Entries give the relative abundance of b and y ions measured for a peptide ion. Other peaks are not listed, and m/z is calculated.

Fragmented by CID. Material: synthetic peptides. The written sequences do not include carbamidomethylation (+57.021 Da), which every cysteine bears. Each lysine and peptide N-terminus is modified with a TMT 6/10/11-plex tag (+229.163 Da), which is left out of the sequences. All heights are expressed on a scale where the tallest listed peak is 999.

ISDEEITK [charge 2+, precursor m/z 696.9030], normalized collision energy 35
(343.254,210) b1
(376.276,190) y1
(430.286,70) b2
(477.323,250) y2
(545.313,999) b3
(590.407,260) y3
(674.356,240) b4
(719.450,180) y4
(803.398,220) b5
(848.493,789) y5
(916.482,140) b6
(963.520,110) y6
(1017.530,90) b7
(1050.552,529) y7

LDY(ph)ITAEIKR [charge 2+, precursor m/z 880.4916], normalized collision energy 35
(343.254,270) b1
(458.281,999) b2
(473.798,60) y6^2
(530.340,10) y7^2
(532.377,200) y2
(645.461,589) y3
(651.855,190) y8^2
(701.311,190) b3
(709.368,120) y9^2
(774.503,270) y4
(793.436,380) b9^2
(814.395,270) b4
(845.541,290) y5
(915.443,100) b5
(946.588,280) y6
(986.480,120) b6
(1059.672,150) y7
(1115.522,500) b7
(1228.606,130) b8
(1302.702,500) y8
(1417.729,140) y9
(1585.864,210) b9

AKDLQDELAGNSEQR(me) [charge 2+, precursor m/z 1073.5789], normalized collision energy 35
(317.193,70) y2
(533.268,30) y4
(629.856,30) b7^2
(630.794,90) y11^2
(647.311,20) y5
(658.465,100) b2
(686.398,40) b8^2
(687.336,20) y12^2
(704.332,100) y6
(721.916,60) b9^2
(750.427,10) b10^2
(773.492,829) b3
(775.369,130) y7
(807.449,90) b11^2
(850.965,40) b12^2
(886.576,80) b4
(888.453,220) y8
(915.486,80) b13^2
(923.479,110) y14^2
(979.515,180) b14^2
(1014.635,130) b5
(1017.496,819) y9
(1129.662,999) b6
(1132.523,90) y10
(1258.704,170) b7
(1260.582,80) y11
(1371.788,110) b8
(1373.666,519) y12
(1442.826,120) b9
(1488.693,60) y13
(1499.847,30) b10
(1613.890,30) b11
(1700.922,20) b12
(1829.964,110) b13
(1845.950,10) y14
(1958.023,40) b14